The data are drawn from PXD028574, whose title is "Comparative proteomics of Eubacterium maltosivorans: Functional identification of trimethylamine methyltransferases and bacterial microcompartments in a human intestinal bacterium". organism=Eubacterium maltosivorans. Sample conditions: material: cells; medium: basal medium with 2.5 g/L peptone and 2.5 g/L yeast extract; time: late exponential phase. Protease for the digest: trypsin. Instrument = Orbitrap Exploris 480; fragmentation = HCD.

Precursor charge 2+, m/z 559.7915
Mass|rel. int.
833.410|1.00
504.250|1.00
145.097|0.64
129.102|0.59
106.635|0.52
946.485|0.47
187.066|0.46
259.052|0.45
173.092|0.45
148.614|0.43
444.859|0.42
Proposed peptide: TAISELPEMK
Conf.: high
Molecular formula: C48H83N11O17S
Calculated monoisotopic mass: 1117.5689 Da
Error: -0.4 ppm
Bonds covered: 3 of 9
Protein: Sirohydrochlorin cobaltochelatase (CPZ25_016805, A0A4P9CBL3)
Protein's organism: Eubacterium maltosivorans
Order not shown by the fragments: T1-A2, S4-L6, P7-K10
Explained peaks: y4 (504.250), y7 +SEL (833.410), y8 +I (946.485), b2 +TA (173.092), y1-H2O (129.102), a2 (145.097)